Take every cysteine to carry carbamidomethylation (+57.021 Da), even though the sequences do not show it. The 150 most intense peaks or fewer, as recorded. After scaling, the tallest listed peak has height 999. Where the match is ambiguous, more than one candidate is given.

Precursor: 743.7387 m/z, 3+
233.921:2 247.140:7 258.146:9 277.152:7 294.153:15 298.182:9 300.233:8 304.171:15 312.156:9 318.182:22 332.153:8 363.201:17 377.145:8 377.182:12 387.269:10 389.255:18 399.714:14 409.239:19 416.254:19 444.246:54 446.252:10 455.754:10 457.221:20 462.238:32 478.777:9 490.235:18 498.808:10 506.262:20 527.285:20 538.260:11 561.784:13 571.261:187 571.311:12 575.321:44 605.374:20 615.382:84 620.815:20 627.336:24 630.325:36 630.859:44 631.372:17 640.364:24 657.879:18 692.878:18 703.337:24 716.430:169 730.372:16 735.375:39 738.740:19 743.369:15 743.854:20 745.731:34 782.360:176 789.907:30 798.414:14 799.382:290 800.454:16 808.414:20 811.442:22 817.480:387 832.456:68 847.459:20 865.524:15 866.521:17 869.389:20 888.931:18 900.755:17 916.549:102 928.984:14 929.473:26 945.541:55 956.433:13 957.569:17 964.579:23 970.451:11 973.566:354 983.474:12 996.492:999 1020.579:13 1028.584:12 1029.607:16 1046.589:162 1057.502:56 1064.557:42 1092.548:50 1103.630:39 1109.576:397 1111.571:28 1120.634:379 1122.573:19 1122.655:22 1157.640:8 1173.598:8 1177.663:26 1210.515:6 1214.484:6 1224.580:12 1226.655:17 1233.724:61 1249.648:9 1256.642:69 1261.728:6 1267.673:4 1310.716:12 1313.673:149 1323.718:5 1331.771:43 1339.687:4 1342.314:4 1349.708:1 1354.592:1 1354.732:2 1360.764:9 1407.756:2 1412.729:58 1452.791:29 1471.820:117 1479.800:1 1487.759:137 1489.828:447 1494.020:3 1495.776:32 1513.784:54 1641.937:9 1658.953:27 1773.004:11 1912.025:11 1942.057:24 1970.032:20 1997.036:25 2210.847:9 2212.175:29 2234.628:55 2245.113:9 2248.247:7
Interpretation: HGVYNPNK[hydroxyisobutyryl]IFGVTTLDIVR - probable
Modifications: hydroxyisobutyrylation on K8
Chemical formula: C102H161N27O29
Theoretical neutral mass: 2228.1954 Da
Share of listed intensity explained: 59%
Precursor neutral mass: 2228.194 Da
Order not fixed by the main ion series: G2-V3, P6-N7, L15-D16, I17-R19
Peak identities:
* 258.146 = internal GVT
* 294.153 = b(3)
* 318.182 = internal IFG
* 377.182 = internal VYN
* 387.269 = y(3)
* 409.239 = y(7)^2
* 457.221 = b(4)
* 478.777 = y(9)-NH3^2
* 490.235 = b(8)-NH3^2
* 571.261 = b(5)
* 615.382 = y(5)
* 716.430 = y(6)
* 782.360 = b(7)
* 800.454 = y(7)-NH3
* 817.480 = y(7)
* 916.549 = y(8)
* 973.566 = y(9)
* 996.492 = b(8)
* 1046.589 = y(18)^2
* 1092.548 = b(9)-NH3
* 1103.630 = y(10)-NH3
* 1109.576 = b(9)
* 1120.634 = y(10)
* 1233.724 = y(11)
* 1256.642 = b(10)
* 1313.673 = b(11)
* 1412.729 = b(12)
* 1495.776 = b(13)-H2O
* 1513.784 = b(13)
* 1641.937 = y(14)-NH3
* 1658.953 = y(14)
* 1773.004 = y(15)

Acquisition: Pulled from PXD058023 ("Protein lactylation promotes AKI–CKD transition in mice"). The sample comes from Mus musculus. Sample conditions: material: kidney. Protein cleavage by trypsin. Instrument used: timsTOF Pro. Multiply charged fragments may be listed at their singly charged m/z, since the data were charge-deconvoluted.